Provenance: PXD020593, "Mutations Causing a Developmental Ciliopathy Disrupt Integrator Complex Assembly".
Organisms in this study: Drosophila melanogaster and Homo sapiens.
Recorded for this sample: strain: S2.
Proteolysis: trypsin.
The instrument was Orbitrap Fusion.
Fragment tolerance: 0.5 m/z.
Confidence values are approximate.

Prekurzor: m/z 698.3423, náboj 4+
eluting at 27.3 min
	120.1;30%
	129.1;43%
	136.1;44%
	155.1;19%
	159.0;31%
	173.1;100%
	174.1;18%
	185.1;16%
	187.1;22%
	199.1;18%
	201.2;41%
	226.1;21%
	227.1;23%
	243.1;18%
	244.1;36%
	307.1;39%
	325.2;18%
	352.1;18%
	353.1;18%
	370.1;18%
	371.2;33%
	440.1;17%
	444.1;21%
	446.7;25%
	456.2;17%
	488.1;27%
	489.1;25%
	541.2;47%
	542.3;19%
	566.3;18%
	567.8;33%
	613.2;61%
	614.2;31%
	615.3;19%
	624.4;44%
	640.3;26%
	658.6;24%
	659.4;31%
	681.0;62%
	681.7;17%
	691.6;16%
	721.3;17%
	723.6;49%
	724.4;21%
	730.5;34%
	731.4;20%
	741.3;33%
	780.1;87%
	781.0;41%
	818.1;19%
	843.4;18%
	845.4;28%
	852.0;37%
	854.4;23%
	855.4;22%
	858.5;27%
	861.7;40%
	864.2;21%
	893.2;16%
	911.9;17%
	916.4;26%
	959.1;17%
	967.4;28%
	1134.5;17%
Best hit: SLGPLGDM[Oxidation]ATENEVILLEHDVPHC[Carbamidomethyl]K, probability 98%
Chemical formula: C119H192N32O41S2
Theoretical neutral mass: 2789.3364 Da
Precursor mass error: +1.3 ppm
Intensity explained: 39%
Measured neutral mass: 2789.340 Da
Residues whose order the peaks leave open: S1-L2, P4-A9, N12-E13, L17-E18, H19-V21, C24-K25
Fragment assignments: 307.1: y2, 444.1: y3, 541.2: y4, 446.7: y7++, 1134.5: y9, 567.8: y9++, 624.4: y10++, 681.0: y11++, 730.5: y12++, 852.0: y14++, 916.4: y15++, 967.4: y16++, 845.4: y22+++, 864.2: y23+++, 201.2: b2, 858.5: b9, 129.1: y1-H2O, 173.1: a2, 640.3: y5 or b7, 542.3: y4 M+1